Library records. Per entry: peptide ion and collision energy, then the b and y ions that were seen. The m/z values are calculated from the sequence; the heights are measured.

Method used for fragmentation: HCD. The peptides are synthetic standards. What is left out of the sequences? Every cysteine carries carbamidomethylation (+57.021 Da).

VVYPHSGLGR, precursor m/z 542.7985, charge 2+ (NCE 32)
• '175.119': 170 [y1+]
• '199.144': 390 [b2+]
• '313.672': 530 [y6++]
• '362.198': 560 [y7++]
• '402.246': 70 [y4+]
• '443.730': 250 [y8++]
• '489.278': 330 [y5+]
• '493.264': 50 [y9++]
• '626.337': 240 [y6+]
• '723.390': 1000 [y7+]
• '886.453': 330 [y8+]
• '985.521': 30 [y9+]

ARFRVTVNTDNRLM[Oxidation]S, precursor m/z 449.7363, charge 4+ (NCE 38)
• '106.050': 540 [y1+]
• '228.146': 50 [b2+]
• '253.085': 130 [y2+]
• '266.161': 220 [b4++]
• '315.695': 40 [b5++]
• '366.169': 40 [y3+]
• '366.219': 480 [b6++]
• '375.214': 50 [b3+]
• '415.753': 360 [b7++]
• '472.775': 1000 [b8++]
• '477.592': 830 [b12+++]
• '515.287': 420 [b13+++]
• '522.270': 70 [y4+]
• '523.299': 190 [b9++]
• '580.812': 810 [b10++]
• '636.313': 270 [y5+]
• '637.834': 280 [b11++]

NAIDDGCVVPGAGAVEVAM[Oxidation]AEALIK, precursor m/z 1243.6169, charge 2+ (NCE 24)
• '299.171': 21 [b3+]
• '414.198': 21 [b4+]
• '444.318': 21 [y4+]
• '529.225': 10 [b5+]
• '746.277': 52 [b7+]
• '771.913': 42 [y16++]
• '791.433': 10 [y7+]
• '845.346': 146 [b8+]
• '862.470': 62 [y8+]
• '944.414': 500 [b9+]
• '961.539': 21 [y9+]
• '1090.581': 42 [y10+]
• '1169.526': 52 [b12+]
• '1189.650': 31 [y11+]
• '1317.708': 94 [y13+]
• '1388.745': 10 [y14+]
• '1396.653': 31 [b15+]
• '1445.767': 21 [y15+]
• '1542.820': 1000 [y16+]
• '1624.764': 10 [b17+]
• '1641.888': 125 [y17+]
• '1740.956': 31 [y18+]

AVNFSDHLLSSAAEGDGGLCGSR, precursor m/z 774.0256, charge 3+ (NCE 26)
• '171.113': 130 [b2+]
• '175.119': 50 [y1+]
• '262.151': 270 [y2+]
• '285.156': 60 [b3+]
• '319.172': 170 [y3+]
• '439.693': 70 [y9++]
• '479.203': 200 [y4+]
• '499.259': 50 [b9++]
• '539.733': 50 [y11++]
• '592.287': 120 [y5+]
• '621.809': 80 [b12++]
• '649.309': 220 [y6+]
• '657.328': 60 [b13++]
• '706.330': 460 [y7+]
• '721.849': 50 [b14++]
• '821.357': 310 [y8+]
• '843.897': 230 [y17++]
• '878.378': 1000 [y9+]
• '884.426': 140 [b8+]
• '997.510': 230 [b9+]
• '1007.421': 500 [y10+]
• '1075.482': 200 [y21++]
• '1078.458': 310 [y11+]
• '1084.542': 50 [b10+]
• '1242.611': 70 [b12+]
• '1313.648': 160 [b13+]

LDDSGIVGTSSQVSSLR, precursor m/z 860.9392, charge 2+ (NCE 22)
• '375.235': 91 [y3+]
• '462.267': 136 [y4+]
• '488.199': 136 [b5+]
• '561.336': 45 [y5+]
• '601.283': 364 [b6+]
• '689.394': 45 [y6+]
• '700.351': 364 [b7+]
• '757.373': 45 [b8+]
• '776.426': 136 [y7+]
• '858.420': 91 [b9+]
• '863.458': 227 [y8+]
• '964.506': 182 [y9+]
• '1021.527': 1000 [y10+]
• '1120.596': 682 [y11+]
• '1259.611': 45 [b13+]
• '1290.701': 45 [y13+]

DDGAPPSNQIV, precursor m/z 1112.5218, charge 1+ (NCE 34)
• '288.083': 60 [b3+]
• '359.120': 30 [b4+]
• '456.173': 30 [b5+]
• '657.357': 70 [y6+]
• '754.409': 1000 [y7+]
• '882.359': 30 [b9+]

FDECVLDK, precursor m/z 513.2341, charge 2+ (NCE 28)
• '147.113': 110 [y1+]
• '262.140': 270 [y2+]
• '263.103': 560 [b2+]
• '375.224': 250 [y3+]
• '382.186': 20 [y6++]
• '392.145': 90 [b3+]
• '439.700': 10 [y7++]
• '474.292': 140 [y4+]
• '552.176': 40 [b4+]
• '634.323': 340 [y5+]
• '651.244': 40 [b5+]
• '763.365': 980 [y6+]
• '878.392': 1000 [y7+]

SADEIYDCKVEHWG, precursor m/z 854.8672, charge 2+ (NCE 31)
• '159.076': 204 [b2+]
• '262.119': 204 [y2+]
• '274.103': 561 [b3+]
• '399.178': 347 [y3+]
• '403.146': 1000 [b4+]
• '458.211': 51 [y7++]
• '516.230': 214 [b5+]
• '528.220': 133 [y4+]
• '597.256': 82 [y9++]
• '627.289': 122 [y5+]
• '653.798': 133 [y10++]
• '718.319': 82 [y11++]
• '724.312': 184 [b12++]
• '755.383': 61 [y6+]
• '775.833': 102 [y12++]
• '794.320': 41 [b7+]
• '817.351': 51 [b13++]
• '915.414': 265 [y7+]
• '1030.441': 296 [y8+]
• '1181.514': 61 [b10+]
• '1193.504': 643 [y9+]
• '1306.589': 122 [y10+]
• '1310.557': 143 [b11+]
• '1447.616': 71 [b12+]
• '1550.658': 41 [y12+]